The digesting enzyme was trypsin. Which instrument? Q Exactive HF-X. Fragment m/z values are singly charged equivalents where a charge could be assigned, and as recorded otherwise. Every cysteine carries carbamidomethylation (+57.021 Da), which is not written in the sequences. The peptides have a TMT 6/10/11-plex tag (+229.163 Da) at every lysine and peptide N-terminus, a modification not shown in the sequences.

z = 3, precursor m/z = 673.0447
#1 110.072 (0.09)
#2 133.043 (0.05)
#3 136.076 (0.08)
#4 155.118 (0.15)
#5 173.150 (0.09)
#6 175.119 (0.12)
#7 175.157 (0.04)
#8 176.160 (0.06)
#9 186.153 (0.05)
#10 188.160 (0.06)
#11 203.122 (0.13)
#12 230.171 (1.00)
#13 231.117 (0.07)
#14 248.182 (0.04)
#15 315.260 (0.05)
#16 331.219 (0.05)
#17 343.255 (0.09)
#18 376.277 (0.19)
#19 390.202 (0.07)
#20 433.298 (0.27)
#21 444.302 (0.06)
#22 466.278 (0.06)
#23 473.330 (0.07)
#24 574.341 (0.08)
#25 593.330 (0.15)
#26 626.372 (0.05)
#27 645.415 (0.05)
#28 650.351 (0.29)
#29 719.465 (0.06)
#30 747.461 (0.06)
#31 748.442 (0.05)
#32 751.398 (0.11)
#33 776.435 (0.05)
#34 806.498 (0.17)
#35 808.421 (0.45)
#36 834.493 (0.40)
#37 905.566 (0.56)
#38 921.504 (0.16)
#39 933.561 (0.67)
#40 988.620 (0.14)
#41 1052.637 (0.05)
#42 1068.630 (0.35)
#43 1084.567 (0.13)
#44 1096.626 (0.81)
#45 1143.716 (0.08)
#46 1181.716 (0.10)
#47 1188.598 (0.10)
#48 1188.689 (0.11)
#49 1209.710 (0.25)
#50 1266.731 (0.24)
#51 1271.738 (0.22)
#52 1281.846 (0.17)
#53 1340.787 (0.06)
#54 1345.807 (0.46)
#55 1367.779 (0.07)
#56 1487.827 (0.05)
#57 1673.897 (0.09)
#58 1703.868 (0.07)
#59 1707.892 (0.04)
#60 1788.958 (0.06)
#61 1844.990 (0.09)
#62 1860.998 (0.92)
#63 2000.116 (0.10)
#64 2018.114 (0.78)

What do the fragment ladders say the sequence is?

The precursor sits at m/z 673.0447 with charge 3+, so the neutral mass is 2016.112 Da.

Starting from water plus a proton (19.018), the y series reads from the C-terminus:
y1 376.277: +357.259 = K(+229.16)
y2 433.298: +57.021 = G
y3 593.330: +160.032 = C(+57.02)
y4 650.351: +57.021 = G
y5 751.398: +101.047 = T
y6 808.421: +57.023 = G
y7 921.504: +113.083 = L/I
y8 1084.567: +163.063 = Y
Delta (MH+ - last y): 932.55 = an unassigned stretch

b series from the N-terminal end, starting value H+ (1.007):
b1 390.202: +389.195 = C(+57.02) with the terminal +229.16
b2 747.461: +357.259 = K(+229.16)
b3 834.493: +87.032 = S
b4 933.561: +99.068 = V
b5 1096.626: +163.065 = Y
b6 1209.710: +113.084 = L/I
b7 1266.731: +57.021 = G
b8 1367.779: +101.048 = T

We match the spectrum to CKSVYLGTGCGK, calculated mass 2016.110 Da. Telling L from I takes more than these masses.

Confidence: very high, 99%
What each peak is: 376.277 = y1 | 433.298 = y2 | 593.330 = y3 | 650.351 = y4 | 751.398 = y5 | 808.421 = y6 | 921.504 = y7 | 1084.567 = y8 | 390.202 = b1 | 747.461 = b2 | 834.493 = b3 | 933.561 = b4 | 1096.626 = b5 | 1209.710 = b6 | 1266.731 = b7 | 1367.779 = b8 | 719.465 = a2 | 806.498 = a3 | 905.566 = a4 | 1068.630 = a5 | 1181.716 = a6 | 133.043 = Imm-C(cam) | 136.076 = Imm-Y | 230.171 = tag ion